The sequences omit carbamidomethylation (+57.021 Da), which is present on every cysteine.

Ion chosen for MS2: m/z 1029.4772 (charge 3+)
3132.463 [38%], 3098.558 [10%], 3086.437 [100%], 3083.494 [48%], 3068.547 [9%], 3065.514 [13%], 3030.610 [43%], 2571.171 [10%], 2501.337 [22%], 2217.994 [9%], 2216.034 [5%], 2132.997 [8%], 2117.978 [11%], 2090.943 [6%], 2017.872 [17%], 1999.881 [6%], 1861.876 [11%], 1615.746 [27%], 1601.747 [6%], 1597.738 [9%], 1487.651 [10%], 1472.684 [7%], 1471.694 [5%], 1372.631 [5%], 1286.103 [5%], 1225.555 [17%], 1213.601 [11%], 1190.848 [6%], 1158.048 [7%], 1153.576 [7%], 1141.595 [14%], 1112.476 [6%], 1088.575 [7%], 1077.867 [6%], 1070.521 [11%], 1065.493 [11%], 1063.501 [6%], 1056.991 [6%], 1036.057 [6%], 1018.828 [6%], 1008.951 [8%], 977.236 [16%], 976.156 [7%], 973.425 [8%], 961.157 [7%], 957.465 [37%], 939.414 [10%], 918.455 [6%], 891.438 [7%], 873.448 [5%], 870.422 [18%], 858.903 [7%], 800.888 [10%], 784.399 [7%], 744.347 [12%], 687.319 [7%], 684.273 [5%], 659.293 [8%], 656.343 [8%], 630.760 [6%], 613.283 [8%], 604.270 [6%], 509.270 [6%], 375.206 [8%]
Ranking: {"FSTFDRDQDLFVQN[+0.9840]CAALSSGAFWFR": 0.60, "FSTFDRDQDLFVQ[+0.9840]NCAALSSGAFWFR": 0.05, "something else": 0.35}
Assignments for the first candidate: 375.206 [internal FVQ], 604.270 [b10-H2O++], 613.283 [b10++], 744.347 [y13++], 870.422 [y7], 957.465 [y8], 973.425 [b16++], 1008.951 [b17++], 1056.991 [b18-NH3++], 1065.493 [b18++], 1112.476 [b9], 1141.595 [y10], 1158.048 [y20-H2O++], 1225.555 [b10], 1372.631 [b11], 1471.694 [b12], 1597.738 [y14-H2O], 1615.746 [y14], 1861.876 [y16], 1999.881 [b17-NH3], 3086.437 [precursor]

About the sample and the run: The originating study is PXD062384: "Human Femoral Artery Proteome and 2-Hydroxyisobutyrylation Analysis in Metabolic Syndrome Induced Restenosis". Species: Homo sapiens. Proteins were proteolysed with trypsin. Measured on timsTOF Pro. Note that fragments of known charge are reported as if singly charged.